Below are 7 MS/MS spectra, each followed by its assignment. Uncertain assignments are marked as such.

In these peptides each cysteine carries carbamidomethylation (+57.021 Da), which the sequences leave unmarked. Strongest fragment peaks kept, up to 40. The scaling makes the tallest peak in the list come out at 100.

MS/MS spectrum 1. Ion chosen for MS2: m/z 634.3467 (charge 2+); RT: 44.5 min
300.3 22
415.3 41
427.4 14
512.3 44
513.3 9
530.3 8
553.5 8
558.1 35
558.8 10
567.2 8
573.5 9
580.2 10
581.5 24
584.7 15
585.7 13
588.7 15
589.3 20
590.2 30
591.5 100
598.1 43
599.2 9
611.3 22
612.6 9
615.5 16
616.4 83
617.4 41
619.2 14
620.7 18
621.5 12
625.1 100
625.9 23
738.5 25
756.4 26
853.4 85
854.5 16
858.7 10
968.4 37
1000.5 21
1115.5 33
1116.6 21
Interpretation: HR[Label:13C(6)]PDLIDFDK[Label:13C(6)]
Probability correct: 99%
Other candidates: nothing close
Order taken from the database: H1-R2, P3-D4
Fragment matches: 300.3 [b(2)] | 415.3 [y(3)] | 427.4 [b(7)^2+ or y(7)-H2O^2+] | 512.3 [b(4)] | 513.3 [b(4) 13C] | 530.3 [y(4)] | 738.5 [b(6)] | 756.4 [y(6)] | 853.4 [b(7)] | 854.5 [b(7) 13C] | 968.4 [y(8)] | 1000.5 [b(8)] | 1115.5 [b(9)] | 1116.6 [b(9) 13C]

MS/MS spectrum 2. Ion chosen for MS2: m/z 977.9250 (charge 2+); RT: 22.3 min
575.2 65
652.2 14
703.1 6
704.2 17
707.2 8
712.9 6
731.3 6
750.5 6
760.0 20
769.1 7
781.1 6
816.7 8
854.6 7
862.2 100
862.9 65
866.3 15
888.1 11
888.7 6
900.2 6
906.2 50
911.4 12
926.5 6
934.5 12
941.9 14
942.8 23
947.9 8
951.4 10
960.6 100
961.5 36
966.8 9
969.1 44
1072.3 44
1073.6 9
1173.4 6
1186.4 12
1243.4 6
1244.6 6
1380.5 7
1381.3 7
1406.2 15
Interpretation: CAPGYYGNPSQGQPCHR[Label:13C(6)]
Probability correct: 99%
Other candidates: nothing close
Order taken from the database: C1-A2, P3-Y5, P9-S10, P14-R17
Fragment matches: 575.2 [y(4)] | 703.1 [y(5)] | 704.2 [y(12)^2+] | 760.0 [y(6)] | 769.1 [b(7)] | 862.2 [y(15)^2+] | 866.3 [b(8)-NH3] | 888.1 [y(7)] | 888.7 [y(16)-H2O^2+] | 969.1 [precursor-H2O^2+] | 1072.3 [y(9)] | 1186.4 [y(10)] | 1243.4 [y(11)] | 1380.5 [b(13)] | 1381.3 [b(13) 13C] | 1406.2 [y(12)]

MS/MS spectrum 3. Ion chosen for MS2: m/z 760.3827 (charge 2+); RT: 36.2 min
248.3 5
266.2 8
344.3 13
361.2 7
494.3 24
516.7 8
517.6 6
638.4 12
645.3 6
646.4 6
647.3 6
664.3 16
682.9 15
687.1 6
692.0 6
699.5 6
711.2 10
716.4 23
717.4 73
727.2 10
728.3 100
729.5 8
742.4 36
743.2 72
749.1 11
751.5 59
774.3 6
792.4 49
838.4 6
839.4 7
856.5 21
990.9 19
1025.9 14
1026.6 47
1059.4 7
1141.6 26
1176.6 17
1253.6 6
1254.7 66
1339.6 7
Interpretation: HQLDGLQPGTEYR[Label:13C(6)]
Probability correct: 99%
Other candidates: nothing close
Order taken from the database: G5-L6, P8-E11
Fragment matches: 248.3 [b(2)-H2O] | 266.2 [b(2)] | 344.3 [y(2)] | 361.2 [b(3)-H2O] | 494.3 [b(4)] | 647.3 [b(6)-NH3] | 664.3 [b(6)] | 682.9 [y(12)-H2O^2+] | 692.0 [y(12)^2+] | 728.3 [y(6)] | 729.5 [y(6) 13C] | 751.5 [precursor-H2O^2+] | 774.3 [b(7)-H2O] | 792.4 [b(7)] | 838.4 [y(7)-H2O] | 839.4 [y(7)-NH3] | 856.5 [y(7)] | 1026.6 [y(9)] | 1141.6 [y(10)] | 1176.6 [b(11)] | 1254.7 [y(11)] | 1339.6 [b(12)]

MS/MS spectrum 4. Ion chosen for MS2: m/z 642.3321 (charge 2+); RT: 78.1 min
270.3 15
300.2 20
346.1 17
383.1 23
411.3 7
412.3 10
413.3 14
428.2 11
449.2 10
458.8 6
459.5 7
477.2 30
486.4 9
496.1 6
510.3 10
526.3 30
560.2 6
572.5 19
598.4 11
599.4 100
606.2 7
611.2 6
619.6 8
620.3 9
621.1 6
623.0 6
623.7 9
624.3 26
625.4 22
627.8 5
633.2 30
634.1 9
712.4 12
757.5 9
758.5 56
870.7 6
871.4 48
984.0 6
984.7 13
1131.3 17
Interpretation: DALLLWCQMK[Label:13C(6)]
Probability correct: 99%
Other candidates: nothing close
Order taken from the database: D1-L3, Q8-M9
Fragment matches: 300.2 [b(3)] | 412.3 [y(3)] | 413.3 [b(4)] | 526.3 [b(5)] | 572.5 [y(4)] | 633.2 [precursor-H2O^2+] | 712.4 [b(6)] | 758.5 [y(5)] | 871.4 [y(6)] | 984.7 [y(7)] | 1131.3 [b(9)]

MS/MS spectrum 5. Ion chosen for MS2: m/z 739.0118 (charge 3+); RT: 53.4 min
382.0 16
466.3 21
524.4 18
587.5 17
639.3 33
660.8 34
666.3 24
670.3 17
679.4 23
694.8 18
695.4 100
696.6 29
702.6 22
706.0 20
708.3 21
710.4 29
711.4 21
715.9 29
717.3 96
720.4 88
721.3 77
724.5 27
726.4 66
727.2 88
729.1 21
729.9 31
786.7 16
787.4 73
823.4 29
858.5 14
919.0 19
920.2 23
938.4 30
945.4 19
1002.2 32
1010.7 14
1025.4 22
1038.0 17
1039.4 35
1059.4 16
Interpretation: HGTDLWIDSMNSAPSHSPEK[Label:13C(6)]
Probability correct: 99%
Other candidates: nothing close
Order taken from the database: G2-L5, P14-H16, P18-K20
Fragment matches: 466.3 [y(4)] | 524.4 [b(5)] | 639.3 [y(12)^2+] | 670.3 [b(12)-H2O^2+] | 679.4 [b(12)^2+] | 706.0 [b(13)-H2O^2+] | 710.4 [b(6)] | 787.4 [y(7)] | 823.4 [b(7)] | 858.5 [y(8)] | 919.0 [b(17)^2+] | 938.4 [b(8)] | 945.4 [y(9)] | 1025.4 [b(9)] | 1039.4 [y(19)^2+] | 1059.4 [y(10)]

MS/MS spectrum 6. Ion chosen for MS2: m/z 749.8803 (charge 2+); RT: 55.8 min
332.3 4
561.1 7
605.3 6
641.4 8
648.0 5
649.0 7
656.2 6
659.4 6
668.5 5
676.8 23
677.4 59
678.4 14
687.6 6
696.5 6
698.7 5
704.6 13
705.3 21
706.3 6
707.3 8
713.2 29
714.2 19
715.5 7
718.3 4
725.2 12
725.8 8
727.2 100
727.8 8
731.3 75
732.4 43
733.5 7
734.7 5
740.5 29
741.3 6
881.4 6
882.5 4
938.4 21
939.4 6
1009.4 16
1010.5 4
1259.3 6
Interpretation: MNMLAGPQPYGVSK[Label:13C(6)]
Probability correct: 75%
Other candidates: nothing close
Fragment matches: 561.1 [b(5)] | 656.2 [y(6)] | 715.5 [b(7)] | 740.5 [precursor-H2O^2+] | 881.4 [y(8)] | 882.5 [y(8) 13C] | 938.4 [y(9)] | 939.4 [y(9) 13C] | 1009.4 [y(10)] | 1010.5 [y(10) 13C] | 1259.3 [b(12)]

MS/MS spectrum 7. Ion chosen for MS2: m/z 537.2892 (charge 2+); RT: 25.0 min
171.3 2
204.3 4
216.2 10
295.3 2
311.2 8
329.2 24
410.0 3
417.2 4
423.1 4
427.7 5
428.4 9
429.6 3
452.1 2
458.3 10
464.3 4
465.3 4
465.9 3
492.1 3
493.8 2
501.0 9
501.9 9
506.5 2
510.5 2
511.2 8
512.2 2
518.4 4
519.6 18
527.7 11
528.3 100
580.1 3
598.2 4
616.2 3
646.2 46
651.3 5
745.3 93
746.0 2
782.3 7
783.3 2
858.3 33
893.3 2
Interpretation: NTIVTSYNR[Label:13C(6)]
Probability correct: 99%
Other candidates: nothing close
Order taken from the database: N1-T2, T5-S6, Y7-N8
Fragment matches: 216.2 [b(2)] | 311.2 [b(3)-H2O] | 329.2 [b(3)] | 428.4 [b(4)] | 458.3 [y(3)] | 511.2 [b(5)-H2O] | 528.3 [precursor-H2O^2+] | 598.2 [b(6)-H2O] | 616.2 [b(6)] | 646.2 [y(5)] | 745.3 [y(6)] | 858.3 [y(7)] | 893.3 [b(8)]

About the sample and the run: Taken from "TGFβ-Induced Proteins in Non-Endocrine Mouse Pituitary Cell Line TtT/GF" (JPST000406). Source species: Mus musculus. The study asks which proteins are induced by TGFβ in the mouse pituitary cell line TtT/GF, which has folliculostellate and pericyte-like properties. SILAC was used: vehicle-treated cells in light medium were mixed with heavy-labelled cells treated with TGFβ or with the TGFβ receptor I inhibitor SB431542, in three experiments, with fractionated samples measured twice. Digestion of the proteins employed trypsin. Tandem mass spectra were obtained on LTQ Orbitrap. Expect fragment mass errors of up to 0.5 m/z.